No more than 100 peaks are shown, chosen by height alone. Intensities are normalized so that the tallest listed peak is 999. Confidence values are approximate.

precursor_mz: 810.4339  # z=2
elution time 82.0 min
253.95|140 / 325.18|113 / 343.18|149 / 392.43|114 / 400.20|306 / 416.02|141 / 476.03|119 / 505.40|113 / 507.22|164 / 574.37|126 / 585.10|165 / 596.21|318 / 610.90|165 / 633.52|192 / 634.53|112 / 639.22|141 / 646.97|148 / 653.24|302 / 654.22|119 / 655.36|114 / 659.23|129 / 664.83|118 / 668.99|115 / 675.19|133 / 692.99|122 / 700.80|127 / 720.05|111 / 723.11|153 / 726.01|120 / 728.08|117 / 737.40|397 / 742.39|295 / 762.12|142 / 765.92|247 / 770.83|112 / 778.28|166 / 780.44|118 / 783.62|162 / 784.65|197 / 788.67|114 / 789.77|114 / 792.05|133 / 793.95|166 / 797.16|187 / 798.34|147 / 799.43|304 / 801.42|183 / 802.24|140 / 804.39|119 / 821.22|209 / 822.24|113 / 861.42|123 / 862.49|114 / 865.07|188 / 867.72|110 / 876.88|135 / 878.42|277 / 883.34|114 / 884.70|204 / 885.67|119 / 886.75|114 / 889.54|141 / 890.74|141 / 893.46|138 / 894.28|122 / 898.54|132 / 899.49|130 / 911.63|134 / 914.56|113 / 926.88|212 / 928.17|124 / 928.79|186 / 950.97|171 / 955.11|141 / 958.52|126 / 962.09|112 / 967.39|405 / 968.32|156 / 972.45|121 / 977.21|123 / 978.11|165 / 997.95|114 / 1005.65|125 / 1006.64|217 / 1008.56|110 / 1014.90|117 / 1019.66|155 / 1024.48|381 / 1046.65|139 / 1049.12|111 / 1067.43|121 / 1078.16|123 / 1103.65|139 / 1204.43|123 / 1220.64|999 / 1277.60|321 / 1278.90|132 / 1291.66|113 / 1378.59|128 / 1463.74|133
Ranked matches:
1) [TMT6plex]-GETGPAGPAGPVGPVGA, confident
Modified residues: a TMT 6/10/11-plex tag on the N-terminus
Chemical formula: C68[13C]4H115N18[15N]O23
Theoretical neutral mass: 1618.8518 Da
Share of listed intensity explained: 30%
Backbone bonds with an ion: 7 of 16
Protein's organism: Homo sapiens
Termini: one end was not made by the enzyme
Peak labels: 325.18 [y4-H2O] | 343.18 [y4] | 400.20 [y5] | 574.37 [b4] | 596.21 [y7] | 653.24 [y8] | 654.22 [y8 M+1] | 742.39 [b6] | 799.43 [b7] | 801.42 [precursor-H2O++] | 878.42 [y11 or b8-H2O] | 967.39 [b9] | 968.32 [b9 M+1] | 1024.48 [b10] | 1046.65 [y13] | 1103.65 [y14 or b11-H2O] | 1220.64 [b12] | 1277.60 [b13]

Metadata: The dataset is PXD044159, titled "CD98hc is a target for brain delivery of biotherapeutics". The sample was obtained from Homo sapiens. The digest was prepared with trypsin. Spectra from Orbitrap Fusion, fragmentation method CID. Fragments were measured at unit resolution, so match them within 0.5 m/z.